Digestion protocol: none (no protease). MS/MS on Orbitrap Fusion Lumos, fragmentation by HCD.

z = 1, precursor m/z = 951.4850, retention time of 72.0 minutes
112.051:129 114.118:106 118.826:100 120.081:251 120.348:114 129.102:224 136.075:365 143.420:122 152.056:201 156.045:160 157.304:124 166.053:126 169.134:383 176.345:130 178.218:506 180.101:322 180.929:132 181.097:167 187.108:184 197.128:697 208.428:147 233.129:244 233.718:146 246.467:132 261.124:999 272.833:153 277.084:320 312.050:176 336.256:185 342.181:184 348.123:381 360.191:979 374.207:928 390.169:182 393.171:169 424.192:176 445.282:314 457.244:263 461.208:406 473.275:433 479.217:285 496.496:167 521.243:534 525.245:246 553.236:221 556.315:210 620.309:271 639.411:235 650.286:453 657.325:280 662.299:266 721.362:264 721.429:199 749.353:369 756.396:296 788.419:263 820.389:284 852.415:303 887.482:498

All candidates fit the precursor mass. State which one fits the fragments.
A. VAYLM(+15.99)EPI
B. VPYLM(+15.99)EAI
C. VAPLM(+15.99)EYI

Option B, VPYLM(+15.99)EAI.

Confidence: 99%
Fragment ions:
479.217 → y4
852.415 → y7
197.128 → b2
360.191 → b3
473.275 → b4
620.309 → b5
749.353 → b6
820.389 → b7
461.208 → y4-H2O
788.419 → y7-CH4SO
556.315 → b5-CH4SO
756.396 → b7-CH4SO
169.134 → a2
445.282 → a4
721.362 → a6
887.482 → p-CH4SO
348.123 → int(M(+15.99)EA)
374.207 → int(PYL)
390.169 → int(LM(+15.99)E)
424.192 → int(YLM(+15.99))
521.243 → int(PYLM(+15.99))
553.236 → int(YLM(+15.99)E)
650.286 → int(PYLM(+15.99)E)
136.075 → imm. Y